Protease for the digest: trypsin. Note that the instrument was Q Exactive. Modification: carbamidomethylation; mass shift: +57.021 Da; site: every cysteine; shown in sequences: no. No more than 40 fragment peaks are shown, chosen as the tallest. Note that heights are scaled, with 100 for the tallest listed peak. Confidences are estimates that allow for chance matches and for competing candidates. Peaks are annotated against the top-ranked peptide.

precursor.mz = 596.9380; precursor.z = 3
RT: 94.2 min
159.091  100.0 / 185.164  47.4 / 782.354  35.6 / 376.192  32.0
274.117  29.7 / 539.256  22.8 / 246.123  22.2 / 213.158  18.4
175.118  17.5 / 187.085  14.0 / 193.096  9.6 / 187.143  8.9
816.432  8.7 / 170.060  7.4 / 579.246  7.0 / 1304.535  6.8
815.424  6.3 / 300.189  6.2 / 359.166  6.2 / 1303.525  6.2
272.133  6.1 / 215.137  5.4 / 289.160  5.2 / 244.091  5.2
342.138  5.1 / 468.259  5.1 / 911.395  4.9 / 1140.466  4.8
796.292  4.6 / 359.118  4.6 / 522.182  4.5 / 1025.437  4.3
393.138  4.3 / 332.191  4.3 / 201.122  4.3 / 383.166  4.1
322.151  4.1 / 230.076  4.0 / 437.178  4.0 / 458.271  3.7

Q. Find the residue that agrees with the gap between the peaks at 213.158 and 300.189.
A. The separation is 87.031, consistent with serine (S) at residue mass 87.032.

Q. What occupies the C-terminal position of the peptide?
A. R, that is, arginine.

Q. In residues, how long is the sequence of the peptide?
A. 14 residues long.

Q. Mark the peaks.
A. 159.091 Imm-W, 185.164 a2, 782.354 y6, 376.192 y3, 274.117 internal SW, 539.256 y4, 246.123 internal SW-CO, 213.158 b2, 175.118 y1, 579.246 y5-NH3, 1304.535 y10 isotope, 300.189 b3, 359.166 y3-NH3, 1303.525 y10, 272.133 y2-NH3, 289.160 y2, 244.091 internal NE, 468.259 b4-H2O, 911.395 y7, 1140.466 y9, 359.118 internal DNE, 522.182 internal YDNE, 1025.437 y8, 393.138 internal YDN, 383.166 y6-NH3^2, 230.076 internal DN, 437.178 internal SWY

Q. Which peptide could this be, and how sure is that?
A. LVSWYDNEWGYSNR 0.99

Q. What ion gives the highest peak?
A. m/z 159.091: Imm-W, the immonium ion of tryptophan.

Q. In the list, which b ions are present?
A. b2 and b3.

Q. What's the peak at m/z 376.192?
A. m/z: 376.192 | Ion: y3 | Description: the last 3 residues (SNR), charge 1+

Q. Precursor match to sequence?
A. The m/z should be 596.9374 in theory, so the error is +1.0 ppm.